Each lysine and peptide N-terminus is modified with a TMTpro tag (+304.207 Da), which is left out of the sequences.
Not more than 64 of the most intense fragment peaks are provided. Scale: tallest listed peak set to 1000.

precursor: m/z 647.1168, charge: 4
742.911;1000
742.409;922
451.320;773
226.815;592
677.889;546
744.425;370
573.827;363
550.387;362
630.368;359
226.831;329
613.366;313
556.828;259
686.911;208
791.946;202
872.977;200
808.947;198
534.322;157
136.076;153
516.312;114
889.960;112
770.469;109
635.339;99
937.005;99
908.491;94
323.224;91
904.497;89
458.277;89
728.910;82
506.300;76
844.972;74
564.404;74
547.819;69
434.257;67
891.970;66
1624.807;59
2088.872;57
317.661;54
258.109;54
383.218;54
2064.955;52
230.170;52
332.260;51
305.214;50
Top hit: YMKDLLDEAGAGYVK, probability 99%
Modified residues: only the fixed ones
Chemical formula: C99[13C]21H192N20[15N]6O33S
Precursor error: -0.4 ppm
Matched intensity: 38%
Bond coverage: 11 of 14
Protein: Fused isobutyryl-CoA mutase (icmF, Q6MLZ8)
Organism: Bdellovibrio bacteriovorus
Order not fixed by the main ion series: Y1-K3, A9-G10
Assignments:
742.911;1000 (unassigned)
742.409;922 (unassigned)
451.320;773 (y1)
226.815;592 (unassigned)
677.889;546 (unassigned)
744.425;370 (b7++)
573.827;363 (b4++)
550.387;362 (y2)
630.368;359 (b5++)
226.831;329 (unassigned)
613.366;313 (unassigned)
556.828;259 (unassigned)
686.911;208 (b6++)
791.946;202 (unassigned)
872.977;200 (b10++)
808.947;198 (b8++)
534.322;157 (unassigned)
136.076;153 (immonium Y)
516.312;114 (b3++)
889.960;112 (unassigned)
770.469;109 (y4)
635.339;99 (unassigned)
937.005;99 (b12++)
908.491;94 (b11++)
323.224;91 (unassigned)
904.497;89 (unassigned)
458.277;89 (unassigned)
728.910;82 (unassigned)
506.300;76 (unassigned)
844.972;74 (unassigned)
564.404;74 (unassigned)
547.819;69 (unassigned)
434.257;67 (unassigned)
891.970;66 (unassigned)
1624.807;59 (unassigned)
2088.872;57 (unassigned)
317.661;54 (unassigned)
258.109;54 (int. EAG)
383.218;54 (unassigned)
2064.955;52 (unassigned)
230.170;52 (unassigned)
332.260;51 (unassigned)
305.214;50 (whole tag)

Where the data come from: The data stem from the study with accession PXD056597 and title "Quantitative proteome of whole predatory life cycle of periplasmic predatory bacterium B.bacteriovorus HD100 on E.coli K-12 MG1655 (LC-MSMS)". The sample analysed here came from Bdellovibrio bacteriovorus HD100. Sample conditions: strain: HD100 and K-12 MG1655; material: cell pellet; genotype: wild type; medium: Ca/HEPES buffer. enzyme=trypsin. Spectra were acquired on Orbitrap Fusion Lumos.